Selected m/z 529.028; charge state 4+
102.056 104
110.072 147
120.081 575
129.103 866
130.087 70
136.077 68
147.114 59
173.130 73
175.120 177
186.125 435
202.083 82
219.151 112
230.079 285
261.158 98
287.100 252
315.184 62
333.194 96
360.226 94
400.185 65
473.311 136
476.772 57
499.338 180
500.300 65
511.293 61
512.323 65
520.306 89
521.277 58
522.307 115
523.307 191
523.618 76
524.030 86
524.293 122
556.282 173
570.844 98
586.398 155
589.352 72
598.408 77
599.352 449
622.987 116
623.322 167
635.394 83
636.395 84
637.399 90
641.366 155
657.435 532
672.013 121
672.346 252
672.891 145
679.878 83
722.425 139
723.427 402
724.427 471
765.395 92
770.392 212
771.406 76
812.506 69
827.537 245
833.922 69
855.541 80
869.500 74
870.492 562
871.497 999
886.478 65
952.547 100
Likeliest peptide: VFSIHDMDDQILHKVTSK (prob. 0.90)
Molecular formula: C93H149N25O29S
Theoretical neutral mass: 2112.0674 Da
Matched intensity: 25%
Backbone bonds with an ion: 6 of 17
Taxon: Acididesulfobacillus acetoxydans
Precursor neutral mass: 2112.083 Da
Stretches of unproven order: S3-I4, D6-I11, L12-S17
Marked peaks:
102.056 104 unknown
110.072 147 immonium H
120.081 575 immonium F
129.103 866 y1-H2O
130.087 70 y1-NH3
136.077 68 unknown
147.114 59 y1
173.130 73 unknown
175.120 177 unknown
186.125 435 unknown
202.083 82 unknown
219.151 112 a2
230.079 285 unknown
261.158 98 unknown
287.100 252 unknown
315.184 62 unknown
333.194 96 unknown
360.226 94 unknown
400.185 65 unknown
473.311 136 unknown
476.772 57 unknown
499.338 180 unknown
500.300 65 unknown
511.293 61 unknown
512.323 65 unknown
520.306 89 unknown
521.277 58 unknown
522.307 115 unknown
523.307 191 unknown
523.618 76 unknown
524.030 86 unknown
524.293 122 unknown
556.282 173 y14 3+
570.844 98 unknown
586.398 155 unknown
589.352 72 unknown
598.408 77 unknown
599.352 449 unknown
622.987 116 y16 3+
623.322 167 y16 3+ iso1
635.394 83 unknown
636.395 84 unknown
637.399 90 unknown
641.366 155 unknown
657.435 532 unknown
672.013 121 y17 3+
672.346 252 y17 3+ iso1
672.891 145 unknown
679.878 83 unknown
722.425 139 unknown
723.427 402 unknown
724.427 471 unknown
765.395 92 y13 2+
770.392 212 unknown
771.406 76 unknown
812.506 69 y7
827.537 245 unknown
833.922 69 y14 2+
855.541 80 unknown
869.500 74 unknown
870.492 562 unknown
871.497 999 unknown
886.478 65 unknown
952.547 100 unknown
Looks chimeric with: NDGIAILVGGK (2+), giving b2 230.079, y3 261.158, b3 287.100, y4 360.226, b4 400.185, y5 473.311, y6 586.398, y7 657.435, y9 827.537

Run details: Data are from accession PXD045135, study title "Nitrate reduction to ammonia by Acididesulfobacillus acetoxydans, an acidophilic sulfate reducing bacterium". The sample was obtained from Acididesulfobacillus acetoxydans. The sample: strain: DSM 29876; material: cells; medium: anoxic basal medium with glycerol and yeast extract; time: mid-exponential phase; treatment: nitrate as electron acceptor (20 mM nitrate). Digestion of the proteins employed trypsin. MS instrument: Orbitrap Exploris 480 | fragmentation: HCD.